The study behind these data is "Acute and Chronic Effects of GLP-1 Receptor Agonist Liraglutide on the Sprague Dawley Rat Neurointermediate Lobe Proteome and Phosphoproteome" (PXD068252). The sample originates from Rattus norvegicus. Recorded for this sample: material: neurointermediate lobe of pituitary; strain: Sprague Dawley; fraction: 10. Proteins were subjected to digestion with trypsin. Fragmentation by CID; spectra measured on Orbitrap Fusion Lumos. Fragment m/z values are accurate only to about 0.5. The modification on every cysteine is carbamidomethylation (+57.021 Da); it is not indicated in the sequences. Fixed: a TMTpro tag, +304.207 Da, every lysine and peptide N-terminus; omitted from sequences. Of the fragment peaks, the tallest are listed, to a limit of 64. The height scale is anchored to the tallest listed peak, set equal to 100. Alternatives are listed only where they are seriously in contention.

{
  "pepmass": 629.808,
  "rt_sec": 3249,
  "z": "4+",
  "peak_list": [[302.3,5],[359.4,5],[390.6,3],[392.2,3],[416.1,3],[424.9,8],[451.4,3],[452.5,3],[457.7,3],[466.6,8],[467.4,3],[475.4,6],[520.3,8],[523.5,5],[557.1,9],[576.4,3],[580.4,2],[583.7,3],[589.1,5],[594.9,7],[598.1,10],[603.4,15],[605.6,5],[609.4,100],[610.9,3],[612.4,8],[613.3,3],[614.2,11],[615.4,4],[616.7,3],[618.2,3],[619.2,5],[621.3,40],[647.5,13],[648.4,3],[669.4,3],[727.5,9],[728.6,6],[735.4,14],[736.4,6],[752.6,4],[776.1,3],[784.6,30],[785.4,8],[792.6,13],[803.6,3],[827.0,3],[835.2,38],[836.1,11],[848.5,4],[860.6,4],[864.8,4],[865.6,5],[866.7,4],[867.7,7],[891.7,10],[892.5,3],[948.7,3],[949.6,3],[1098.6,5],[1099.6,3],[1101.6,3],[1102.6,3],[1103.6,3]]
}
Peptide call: SQTNLTNCPFHDQPHLM[Oxidation]R - secure
Modified residues: oxidation on M17; Calculated mass: 2515.2021 Da; Bond coverage: 10 of 17; From protein: Cystatin-C (Cst3, P14841); Location: 96-113; Protein's organism: Rattus norvegicus; Measured neutral mass: 2515.203 Da; Residues the ladder does not order: P9-D12, P14-R18
Matched peaks: 392.2 is b1, 424.9 is b5^2, 520.3 is b2, 557.1 is y13^3, 603.4 is b3-18, 612.4 is b8^2, 621.3 is b3, 647.5 is y10^2, 669.4 is y5, 727.5 is y11^2, 735.4 is b4, 736.4 is b4 M+1, 784.6 is y12^2, 835.2 is y13^2, 848.5 is b5, 860.6 is b12^2, 891.7 is y14^2, 948.7 is y15^2